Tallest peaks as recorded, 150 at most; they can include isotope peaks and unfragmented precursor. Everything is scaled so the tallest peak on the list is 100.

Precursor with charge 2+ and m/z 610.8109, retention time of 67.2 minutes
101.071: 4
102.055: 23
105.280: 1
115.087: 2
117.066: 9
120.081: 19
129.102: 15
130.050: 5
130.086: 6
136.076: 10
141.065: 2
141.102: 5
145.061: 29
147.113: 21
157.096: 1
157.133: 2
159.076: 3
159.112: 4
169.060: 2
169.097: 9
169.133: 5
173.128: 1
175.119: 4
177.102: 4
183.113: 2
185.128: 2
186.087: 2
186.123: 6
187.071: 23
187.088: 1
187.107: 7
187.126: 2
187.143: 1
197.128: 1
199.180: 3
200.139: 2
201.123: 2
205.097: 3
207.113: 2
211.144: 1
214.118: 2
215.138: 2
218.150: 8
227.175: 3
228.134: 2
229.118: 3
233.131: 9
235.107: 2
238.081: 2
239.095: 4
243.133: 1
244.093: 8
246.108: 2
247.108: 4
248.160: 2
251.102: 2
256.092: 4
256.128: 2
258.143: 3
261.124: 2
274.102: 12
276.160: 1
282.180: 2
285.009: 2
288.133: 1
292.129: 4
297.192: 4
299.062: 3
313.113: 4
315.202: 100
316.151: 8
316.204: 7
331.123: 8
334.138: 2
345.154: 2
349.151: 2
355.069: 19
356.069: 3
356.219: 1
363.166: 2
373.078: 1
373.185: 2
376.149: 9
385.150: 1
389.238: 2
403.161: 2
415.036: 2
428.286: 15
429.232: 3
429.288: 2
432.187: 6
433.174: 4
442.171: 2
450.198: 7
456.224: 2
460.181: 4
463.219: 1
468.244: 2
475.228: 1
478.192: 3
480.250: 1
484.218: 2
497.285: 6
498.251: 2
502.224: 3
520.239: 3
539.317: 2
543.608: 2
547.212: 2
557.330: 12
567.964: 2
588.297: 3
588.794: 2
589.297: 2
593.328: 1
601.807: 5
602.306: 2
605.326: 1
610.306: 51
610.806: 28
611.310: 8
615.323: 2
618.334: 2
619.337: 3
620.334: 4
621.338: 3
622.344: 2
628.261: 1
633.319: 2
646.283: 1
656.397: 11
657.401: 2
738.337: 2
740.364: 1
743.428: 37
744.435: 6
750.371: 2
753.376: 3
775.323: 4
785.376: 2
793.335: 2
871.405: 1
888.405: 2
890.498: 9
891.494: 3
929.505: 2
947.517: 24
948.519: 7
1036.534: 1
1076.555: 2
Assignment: SGEGFSVEIPAK
Confidence: high
Other contenders: none close
PTMs: none
Chemical formula: C54H85N13O19
Intensity explained: 67%
Backbone bonds with an ion: 10 of 11
From protein: 23 kDa subunit of oxygen evolving system of photosystem II (AXG93_3817s1310, A0A176W0G6)
Protein positions: 108-119
Neutral mass: 1219.607 Da
Termini: one end was not made by the enzyme
Fragment ions: y1 +K at 147.113 | y2 +A at 218.150 | y3 +P at 315.202 | y4 +I at 428.286 | y5 +E at 557.330 | y6 +V at 656.397 | y7 +S at 743.428 | y8 +F at 890.498 | y9 +G at 947.517 | y10 +E at 1076.555 | b2 +SG at 145.061 | b3 +E at 274.102 | b4 +G at 331.123 | b5 +F at 478.192 | b8 +SVE at 793.335 | y1-H2O at 129.102 | y1-NH3 at 130.086 | y2-H2O at 200.139 | y2-NH3 at 201.123 | y3-H2O at 297.192 | y5-H2O at 539.317 | y9-H2O at 929.505 | b3-H2O at 256.092 | b4-H2O at 313.113 | b5-H2O at 460.181 | b6-H2O at 547.212 | b7-H2O at 646.283 | b8-H2O at 775.323 | b9-H2O at 888.405 | a2 at 117.066 | a3 at 246.108 | a5 at 450.198 | prec-H2O^2 at 601.807 | prec^2 at 610.806 | internal PA-CO at 141.102 | internal GE-CO at 159.076 | internal SV-CO at 159.112 | internal GE-H2O at 169.060 | internal PA at 169.097 | internal GF-CO at 177.102 | internal GE at 187.071 | internal SV at 187.107 | internal GF at 205.097 | internal FS-CO at 207.113 | internal IP at 211.144 | internal EI-CO at 215.138 | internal VE at 229.118 | internal FS at 235.107 | internal EI at 243.133 | internal GEG at 244.093 | internal IPA at 282.180 | internal GFS at 292.129 | internal SVE at 316.151 | internal EGF at 334.138 | internal SVEI at 429.232 | internal FSVE at 463.219 | imm. E at 102.055 | imm. F at 120.081 | y3 iso1 at 316.204 | y4 iso1 at 429.288 | prec-H2O^2 iso1 at 602.306 | prec^2 iso1 at 611.310 | y6 iso1 at 657.401 | y7 iso1 at 744.435 | y8 iso1 at 891.494 | y9 iso1 at 948.519

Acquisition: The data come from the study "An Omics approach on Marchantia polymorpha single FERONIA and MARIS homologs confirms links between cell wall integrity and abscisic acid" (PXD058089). The biological source of the sample is Marchantia polymorpha. The protein sample was treated with trypsin for digestion. Fragmentation: HCD; instrument: Q Exactive Plus.